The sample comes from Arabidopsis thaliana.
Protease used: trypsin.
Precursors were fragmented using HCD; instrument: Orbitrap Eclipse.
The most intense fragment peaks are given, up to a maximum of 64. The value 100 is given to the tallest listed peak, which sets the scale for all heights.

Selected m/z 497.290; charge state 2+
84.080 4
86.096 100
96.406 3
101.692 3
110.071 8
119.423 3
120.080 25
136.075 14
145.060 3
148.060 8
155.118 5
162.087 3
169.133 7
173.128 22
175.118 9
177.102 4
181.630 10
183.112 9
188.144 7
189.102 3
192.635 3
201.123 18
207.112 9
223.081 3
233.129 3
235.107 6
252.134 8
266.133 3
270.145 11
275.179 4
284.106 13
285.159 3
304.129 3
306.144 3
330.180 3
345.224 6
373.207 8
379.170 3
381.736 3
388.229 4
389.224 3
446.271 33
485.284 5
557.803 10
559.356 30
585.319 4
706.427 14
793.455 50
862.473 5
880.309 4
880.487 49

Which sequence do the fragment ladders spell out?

Precursor m/z 497.290 at 2+ works out to 992.565 Da neutral mass.

Reading the y ions from the C-terminus, with water plus a proton (19.018) as the start:
y1 175.118: +156.100 = R
y3 345.224: +170.106 = possibly A + V, or G + L/I (order not shown)
y4 446.271: +101.047 = T
y5 559.356: +113.085 = L/I
y6 706.427: +147.071 = F
y7 793.455: +87.028 = S
y8 880.487: +87.032 = S
Beyond the last y ion, up to the whole peptide (MH+): 113.09 = L/I

Reading, N- to C-terminus: LSSFLT<gap 170.106>R (unresolved stretches are given as masses). L = Leu or Ile.

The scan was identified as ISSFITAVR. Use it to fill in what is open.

170.106: AV, 170.106 by calculation
Calculated mass 992.565 Da; observed 992.565 Da.

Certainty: confident
Ion assignments:
86.096 Imm-L/I
793.455 y7
880.487 y8
446.271 y4
559.356 y5
120.080 Imm-F
173.128 a2
201.123 b2
706.427 y6
270.145 b3-H2O
183.112 b2-H2O
175.118 y1
207.112 int. SF-CO
345.224 y3
235.107 int. SF
862.473 y8-H2O
388.229 y7-H2O²⁺